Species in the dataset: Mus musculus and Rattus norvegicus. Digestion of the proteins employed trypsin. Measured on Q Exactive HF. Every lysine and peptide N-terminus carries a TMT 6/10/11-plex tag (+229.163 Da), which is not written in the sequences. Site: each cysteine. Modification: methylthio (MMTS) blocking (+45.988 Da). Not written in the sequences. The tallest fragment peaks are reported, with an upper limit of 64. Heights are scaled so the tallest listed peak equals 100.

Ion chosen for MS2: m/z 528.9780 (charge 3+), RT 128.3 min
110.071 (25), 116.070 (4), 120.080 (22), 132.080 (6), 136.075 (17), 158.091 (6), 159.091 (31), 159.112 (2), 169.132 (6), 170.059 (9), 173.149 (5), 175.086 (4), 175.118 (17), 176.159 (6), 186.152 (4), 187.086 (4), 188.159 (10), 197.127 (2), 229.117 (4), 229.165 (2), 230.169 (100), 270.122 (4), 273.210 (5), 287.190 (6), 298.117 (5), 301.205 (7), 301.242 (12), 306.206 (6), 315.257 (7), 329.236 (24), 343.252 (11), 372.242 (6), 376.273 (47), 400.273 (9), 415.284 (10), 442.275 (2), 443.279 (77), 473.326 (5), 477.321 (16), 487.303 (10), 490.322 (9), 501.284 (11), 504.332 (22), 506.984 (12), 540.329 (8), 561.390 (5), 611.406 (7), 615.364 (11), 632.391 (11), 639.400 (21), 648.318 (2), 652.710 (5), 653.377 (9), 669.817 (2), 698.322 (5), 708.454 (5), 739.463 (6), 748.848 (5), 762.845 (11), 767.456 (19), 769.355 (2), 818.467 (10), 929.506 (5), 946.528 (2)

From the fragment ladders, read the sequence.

The precursor's neutral mass is 1583.912 Da, given m/z 528.9780 and charge 3+.

The y series goes from the C-terminus, and its starting value is water plus a proton (19.018):
y1 376.273: +357.255 = K(+229.16)
y2 504.332: +128.059 = Q
y3 632.391: +128.059 = Q
y4 818.467: +186.076 = W
y5 946.528: +128.061 = Q
Remainder from the last y ion to MH+: 638.39 = a gap that this step does not resolve

The b series is read from the N-terminus and starts from a proton (1.007):
b1 329.236: +328.229 = V with the terminal +229.16
b2 443.279: +114.043 = N
b3 540.329: +97.050 = P
b4 639.400: +99.071 = V
b5 767.456: +128.056 = Q

For the matched peptide, VNPVQWQQK, the calculated mass is 1583.919 Da.

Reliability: 99%
Identified fragments:
mz,ion
376.273,y1
504.332,y2
632.391,y3
818.467,y4
946.528,y5
329.236,b1
443.279,b2
540.329,b3
639.400,b4
767.456,b5
487.303,y2-NH3
615.364,y3-NH3
929.506,y5-NH3
301.242,a1
415.284,a2
611.406,a4
739.463,a5
169.132,int. PV-CO
197.127,int. PV
159.091,immonium W
230.169,whole tag